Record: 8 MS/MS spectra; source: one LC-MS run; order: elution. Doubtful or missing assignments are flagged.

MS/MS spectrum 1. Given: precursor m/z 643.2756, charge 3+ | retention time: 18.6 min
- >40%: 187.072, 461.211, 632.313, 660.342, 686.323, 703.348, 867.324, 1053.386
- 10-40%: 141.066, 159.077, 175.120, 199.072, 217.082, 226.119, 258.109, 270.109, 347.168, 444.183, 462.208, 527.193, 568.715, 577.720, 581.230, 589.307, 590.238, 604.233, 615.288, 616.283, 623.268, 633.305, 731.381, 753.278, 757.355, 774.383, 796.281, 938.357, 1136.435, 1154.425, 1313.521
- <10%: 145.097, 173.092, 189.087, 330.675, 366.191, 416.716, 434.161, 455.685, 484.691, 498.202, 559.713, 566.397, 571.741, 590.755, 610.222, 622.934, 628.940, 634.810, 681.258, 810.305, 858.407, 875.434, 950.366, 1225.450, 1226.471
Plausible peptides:
* GEAGEHGDGGADTAAK(+43.01)NGDR (90%)
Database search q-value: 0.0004
Neutral mass: 1926.805 Da
Annotated peaks:
145.10 internal TA-CO
159.08 a2
173.09 internal TA
175.12 y1
187.07 b2
189.09 internal DT-CO
199.07 internal DT-H2O
217.08 internal DT
258.11 b3
347.17 y3
434.16 b10²⁺
444.18 y4-NH3
461.21 y4
527.19 b12²⁺
568.72 b13-H2O²⁺
577.72 b13²⁺
581.23 b6
604.23 b14-H2O²⁺
615.29 y5-NH3
632.31 y5
686.32 y6-NH3
703.35 y6
753.28 b8
757.36 y7-NH3
774.38 y7
810.31 b9
858.41 y8-NH3
867.32 b10
875.43 y8
938.36 b11
1053.39 b12
1136.44 b13-H2O
1154.43 b13
1225.45 b14

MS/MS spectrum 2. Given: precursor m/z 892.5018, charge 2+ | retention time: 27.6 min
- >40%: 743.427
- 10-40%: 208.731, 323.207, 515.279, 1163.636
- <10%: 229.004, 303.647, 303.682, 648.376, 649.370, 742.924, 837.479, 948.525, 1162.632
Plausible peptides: unidentified
Neutral mass: 1782.989 Da

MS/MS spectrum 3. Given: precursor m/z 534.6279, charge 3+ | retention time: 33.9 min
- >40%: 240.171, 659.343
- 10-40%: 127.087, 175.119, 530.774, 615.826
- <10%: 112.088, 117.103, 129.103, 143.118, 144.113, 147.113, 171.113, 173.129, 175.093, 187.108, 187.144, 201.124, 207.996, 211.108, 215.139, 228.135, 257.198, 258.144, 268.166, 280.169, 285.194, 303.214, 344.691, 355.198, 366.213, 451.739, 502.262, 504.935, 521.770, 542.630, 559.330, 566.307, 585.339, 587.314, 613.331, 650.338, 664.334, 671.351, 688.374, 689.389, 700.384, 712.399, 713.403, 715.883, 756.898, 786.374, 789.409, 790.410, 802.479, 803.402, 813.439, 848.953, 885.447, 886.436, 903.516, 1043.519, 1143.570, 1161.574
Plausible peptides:
* K(+43.01)ISGLGTVDEIRDR (60%)
* (+43.01)-KISGLGTVDEIRDR (25%)
Localization is not certain.
Neutral mass: 1600.862 Da
Annotated peaks, assuming the first:
112.09 immonium R-NH3
143.12 internal GL-CO
144.11 a1
171.11 internal GL
173.13 internal IS-CO
175.12 y1
201.12 internal IS
228.14 internal GLG
257.20 a2
258.14 internal ISG
268.17 b2-NH3
280.17 y4²⁺
285.19 b2
344.69 y5²⁺
355.20 b3-NH3
451.74 y7²⁺
502.26 y8²⁺
521.77 y9-H2O²⁺
530.77 y9²⁺
559.33 y4
587.31 y10²⁺
615.83 y11²⁺
650.34 y12-H2O²⁺
659.34 y12²⁺
671.35 y5-NH3
688.37 y5
715.88 y13²⁺
786.37 y6-NH3
803.40 y6
885.45 y7-NH3

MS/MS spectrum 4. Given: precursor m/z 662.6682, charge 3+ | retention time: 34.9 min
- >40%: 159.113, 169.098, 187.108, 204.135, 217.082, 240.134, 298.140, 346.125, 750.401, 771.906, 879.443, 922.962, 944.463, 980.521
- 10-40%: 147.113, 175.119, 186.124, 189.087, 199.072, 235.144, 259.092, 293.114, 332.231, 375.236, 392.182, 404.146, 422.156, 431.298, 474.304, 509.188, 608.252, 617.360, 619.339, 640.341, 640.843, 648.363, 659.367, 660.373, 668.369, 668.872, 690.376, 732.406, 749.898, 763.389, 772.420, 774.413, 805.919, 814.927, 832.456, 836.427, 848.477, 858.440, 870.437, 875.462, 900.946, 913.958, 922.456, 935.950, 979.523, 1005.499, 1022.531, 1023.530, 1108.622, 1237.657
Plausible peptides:
* VSEEYVEKFTNGEVK(+43.01)GK (85%)
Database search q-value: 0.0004
Neutral mass: 1984.983 Da
Annotated peaks:
147.11 y1
159.11 a2
169.10 b2-H2O
186.12 y2-H2O
187.11 b2
204.14 y2
298.14 b3-H2O
346.13 internal SEE
375.24 y3
392.18 internal EYV
404.15 internal EEY-H2O
422.16 internal EEY
474.30 y4
509.19 internal SEEY
608.25 b5
640.34 y11²⁺
640.84 y11²⁺ 13C
660.37 y6
774.41 y7
858.44 y8-NH3
875.46 y8
1005.50 y9-NH3
1022.53 y9
1023.53 y9 13C

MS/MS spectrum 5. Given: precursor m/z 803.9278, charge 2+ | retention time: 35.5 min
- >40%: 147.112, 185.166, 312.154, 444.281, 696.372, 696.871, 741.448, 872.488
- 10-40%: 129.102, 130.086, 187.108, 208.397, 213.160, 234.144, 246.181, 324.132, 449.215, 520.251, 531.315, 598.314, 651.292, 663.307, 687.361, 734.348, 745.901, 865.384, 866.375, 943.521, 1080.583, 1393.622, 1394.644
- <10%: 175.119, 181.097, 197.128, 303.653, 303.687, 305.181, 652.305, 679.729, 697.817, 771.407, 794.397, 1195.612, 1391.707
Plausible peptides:
* DVPVDHAMPISPTVK picked at isotope +1 (99%)
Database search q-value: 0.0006
Neutral mass: 1605.841 Da (M+1 peak)
Annotated peaks:
129.10 y1-H2O
130.09 y1-NH3
147.11 y1
187.11 a2
197.13 internal VP
246.18 y2
312.15 b3
444.28 y4
449.22 internal PVDH
520.25 internal PVDHA
531.32 y5
598.31 y11²⁺
651.29 internal PVDHAM
663.31 b6
687.36 y13-H2O²⁺
696.37 y13²⁺
696.87 y13²⁺ 13C
734.35 b7
741.45 y7
745.90 y14²⁺
865.38 b8
872.49 y8
943.52 y9
1080.58 y10
1195.61 y11

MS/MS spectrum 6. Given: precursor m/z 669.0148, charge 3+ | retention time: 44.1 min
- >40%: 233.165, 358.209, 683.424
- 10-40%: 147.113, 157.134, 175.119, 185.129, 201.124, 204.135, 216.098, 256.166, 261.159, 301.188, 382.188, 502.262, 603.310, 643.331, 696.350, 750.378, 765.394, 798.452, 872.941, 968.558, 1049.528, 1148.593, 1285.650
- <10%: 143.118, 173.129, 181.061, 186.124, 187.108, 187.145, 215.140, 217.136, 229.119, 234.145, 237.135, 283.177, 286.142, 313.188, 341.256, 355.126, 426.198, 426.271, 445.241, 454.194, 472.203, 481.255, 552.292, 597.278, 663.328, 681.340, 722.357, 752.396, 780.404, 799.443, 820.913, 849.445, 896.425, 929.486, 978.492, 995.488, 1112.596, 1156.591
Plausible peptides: unknown
Neutral mass: 2004.023 Da

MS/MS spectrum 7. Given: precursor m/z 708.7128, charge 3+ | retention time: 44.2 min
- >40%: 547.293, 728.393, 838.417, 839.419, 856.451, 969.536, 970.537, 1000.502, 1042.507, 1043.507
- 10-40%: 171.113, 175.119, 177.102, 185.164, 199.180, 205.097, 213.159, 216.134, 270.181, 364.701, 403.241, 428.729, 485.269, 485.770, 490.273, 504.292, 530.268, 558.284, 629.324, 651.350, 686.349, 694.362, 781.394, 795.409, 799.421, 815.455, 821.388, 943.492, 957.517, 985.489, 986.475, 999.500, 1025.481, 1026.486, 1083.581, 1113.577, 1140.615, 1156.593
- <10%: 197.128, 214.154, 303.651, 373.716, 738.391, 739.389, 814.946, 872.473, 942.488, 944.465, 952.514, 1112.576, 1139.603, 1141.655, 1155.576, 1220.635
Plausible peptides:
* AVSKGDAVQLIGFGSFGSGK(+43.01)R (90%)
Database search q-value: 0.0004
Neutral mass: 2123.117 Da
Annotated peaks:
171.11 b2
175.12 y1
177.10 internal GF-CO
205.10 internal GF
216.13 internal SK
364.70 b8²⁺
403.24 y3
428.73 b9²⁺
485.27 b10²⁺
490.27 y4
530.27 y5-NH3
547.29 y5
558.28 b6
629.32 b7
694.36 y6
728.39 b8
781.39 y7
821.39 y8-NH3
838.42 y8
839.42 b9-NH3
856.45 b9
952.51 b10-NH3
969.54 b10
985.49 y9
1025.48 y10-NH3
1026.49 y10-NH3 13C
1042.51 y10

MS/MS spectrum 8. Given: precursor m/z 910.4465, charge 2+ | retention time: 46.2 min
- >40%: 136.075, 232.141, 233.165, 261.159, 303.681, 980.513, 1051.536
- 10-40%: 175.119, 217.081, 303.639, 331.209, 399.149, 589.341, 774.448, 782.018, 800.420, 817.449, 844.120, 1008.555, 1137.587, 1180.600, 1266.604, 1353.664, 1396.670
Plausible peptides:
* LFYSEEAYDLSK(+43.01)VGR (90%)
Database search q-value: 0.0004
Neutral mass: 1818.878 Da
Annotated peaks:
136.08 immonium Y
175.12 y1
217.08 internal SE
232.14 y2
233.17 a2
261.16 b2
331.21 y3
589.34 y5
800.42 y7-NH3
817.45 y7
980.51 y8
1180.60 y10
1396.67 y12

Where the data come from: Organism(s): Burkholderia sp. H5.7(2011). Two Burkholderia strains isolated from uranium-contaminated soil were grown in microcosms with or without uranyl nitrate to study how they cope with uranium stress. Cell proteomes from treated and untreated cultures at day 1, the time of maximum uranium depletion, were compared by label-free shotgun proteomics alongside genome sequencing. The sample: strain: SRS-46; genome: SAMN08567954; material: cells; treatment: untreated (no uranium); dose: 0 µM uranium; time: 1 day; medium: 4 M medium with 0.04% yeast extract. The peptides result from digestion with trypsin. Run on Q Exactive.